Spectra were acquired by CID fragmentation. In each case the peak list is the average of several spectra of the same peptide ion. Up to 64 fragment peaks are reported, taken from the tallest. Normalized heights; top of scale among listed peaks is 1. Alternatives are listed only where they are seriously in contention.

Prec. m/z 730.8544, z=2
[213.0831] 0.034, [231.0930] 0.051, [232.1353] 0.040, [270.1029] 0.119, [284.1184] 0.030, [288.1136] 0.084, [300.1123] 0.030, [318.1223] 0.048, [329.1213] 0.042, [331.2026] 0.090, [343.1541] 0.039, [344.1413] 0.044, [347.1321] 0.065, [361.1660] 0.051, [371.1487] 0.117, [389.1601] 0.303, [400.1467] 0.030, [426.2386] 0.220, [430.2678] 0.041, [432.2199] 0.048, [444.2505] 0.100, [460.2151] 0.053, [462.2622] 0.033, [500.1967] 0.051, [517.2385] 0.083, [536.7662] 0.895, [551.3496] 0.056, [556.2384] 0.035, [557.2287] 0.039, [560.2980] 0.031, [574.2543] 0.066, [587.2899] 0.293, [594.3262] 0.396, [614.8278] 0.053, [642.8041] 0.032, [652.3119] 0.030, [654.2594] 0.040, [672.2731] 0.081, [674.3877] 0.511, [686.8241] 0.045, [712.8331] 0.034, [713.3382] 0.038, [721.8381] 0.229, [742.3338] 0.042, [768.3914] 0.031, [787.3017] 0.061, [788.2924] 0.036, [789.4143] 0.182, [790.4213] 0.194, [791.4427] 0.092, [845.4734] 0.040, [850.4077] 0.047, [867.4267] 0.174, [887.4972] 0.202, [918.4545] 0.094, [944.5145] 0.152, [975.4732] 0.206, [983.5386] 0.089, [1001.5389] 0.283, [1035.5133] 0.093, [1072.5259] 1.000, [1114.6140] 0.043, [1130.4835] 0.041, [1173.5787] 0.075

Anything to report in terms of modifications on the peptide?
No, there is none to report.

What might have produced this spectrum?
{"ASETPGEDPFVVGR": "99%"}

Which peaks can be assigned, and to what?
| m/z | ion |
|---|---|
| 213.0831 | internal DP |
| 231.0930 | internal ET |
| 232.1353 | y2 |
| 270.1029 | b3-18 |
| 284.1184 | internal PGE |
| 288.1136 | b3 |
| 300.1123 | internal SET-18 |
| 318.1223 | internal SET |
| 331.2026 | y3 |
| 361.1660 | a4 |
| 371.1487 | b4-18 |
| 389.1601 | b4 |
| 430.2678 | y4 |
| 536.7662 | y10^2+ |
| 587.2899 | y11^2+ |
| 642.8041 | y12-18^2+ |
| 654.2594 | b7-18 |
| 672.2731 | b7 |
| 674.3877 | y6 |
| 721.8381 | p-18^2+ |
| 787.3017 | b8 |
| 788.2924 | b8 isotope |
| 789.4143 | y7 |
| 918.4545 | y8 |
| 975.4732 | y9 |
| 1072.5259 | y10 |
| 1130.4835 | b11 |
| 1173.5787 | y11 |

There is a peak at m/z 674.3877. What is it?
The peak at m/z 674.3877 comes from y6, that is, the last 6 residues (PFVVGR), charge 1+.

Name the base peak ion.
The ion y10 accounts for m/z 1072.5259: the last 10 residues (PGEDPFVVGR), charge 1+.

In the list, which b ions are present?
b3, b4, b7, b8 and b11.